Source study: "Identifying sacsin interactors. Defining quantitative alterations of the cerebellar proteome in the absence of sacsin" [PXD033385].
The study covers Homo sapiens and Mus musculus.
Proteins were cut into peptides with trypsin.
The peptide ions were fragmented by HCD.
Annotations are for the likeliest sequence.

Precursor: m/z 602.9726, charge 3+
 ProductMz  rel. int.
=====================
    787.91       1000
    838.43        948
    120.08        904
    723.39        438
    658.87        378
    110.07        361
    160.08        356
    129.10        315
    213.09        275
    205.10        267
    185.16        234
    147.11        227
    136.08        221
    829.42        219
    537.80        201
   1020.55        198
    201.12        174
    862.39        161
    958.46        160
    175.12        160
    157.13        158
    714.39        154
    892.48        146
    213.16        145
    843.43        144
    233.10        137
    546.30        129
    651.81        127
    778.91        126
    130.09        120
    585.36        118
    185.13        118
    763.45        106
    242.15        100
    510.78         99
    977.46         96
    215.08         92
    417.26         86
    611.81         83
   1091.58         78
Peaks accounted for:
175.12 → y1
537.80 → y10^2
658.87 → y12^2
723.39 → y13^2
787.91 → y14^2
838.43 → y15^2
233.10 → b2
714.39 → y13-H2O^2
778.91 → y14-H2O^2
829.42 → y15-H2O^2
215.08 → b2-H2O
205.10 → a2
157.13 → AL-CO internal
185.13 → AL internal
201.12 → SL internal
Sequence: MTEELEALRNSSLGTR (prob. 0.90)
Modifications: none
Theoretical neutral mass: 1805.8942 Da
Cleavages seen: 6 of 15
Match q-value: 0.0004